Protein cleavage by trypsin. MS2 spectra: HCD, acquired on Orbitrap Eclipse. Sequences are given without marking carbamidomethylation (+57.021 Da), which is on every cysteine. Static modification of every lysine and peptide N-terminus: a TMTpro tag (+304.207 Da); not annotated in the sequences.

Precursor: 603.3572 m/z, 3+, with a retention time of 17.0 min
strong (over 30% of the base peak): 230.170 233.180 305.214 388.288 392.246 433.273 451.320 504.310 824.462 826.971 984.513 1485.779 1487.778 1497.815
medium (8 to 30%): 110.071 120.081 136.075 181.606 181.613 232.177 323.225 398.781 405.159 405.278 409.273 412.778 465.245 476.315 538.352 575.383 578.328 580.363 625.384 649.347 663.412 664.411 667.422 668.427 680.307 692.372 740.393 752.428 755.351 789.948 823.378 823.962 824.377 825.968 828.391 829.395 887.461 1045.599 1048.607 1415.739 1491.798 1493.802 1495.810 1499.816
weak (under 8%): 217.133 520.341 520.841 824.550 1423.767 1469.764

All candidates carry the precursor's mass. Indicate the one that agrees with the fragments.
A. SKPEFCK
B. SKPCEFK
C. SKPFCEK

The answer is C. Matched b and y ions stand at 6 for A, 6 for B and 8 for C.

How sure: very high, 99%
Fragment assignments: 451.320: y1, 580.363: y2, 740.393: y3, 887.461: y4, 984.513: y5, 392.246: b1, 824.550: b2, 412.778: b2++, 405.159: internal PFC, 120.081: Imm-F, 305.214: whole tag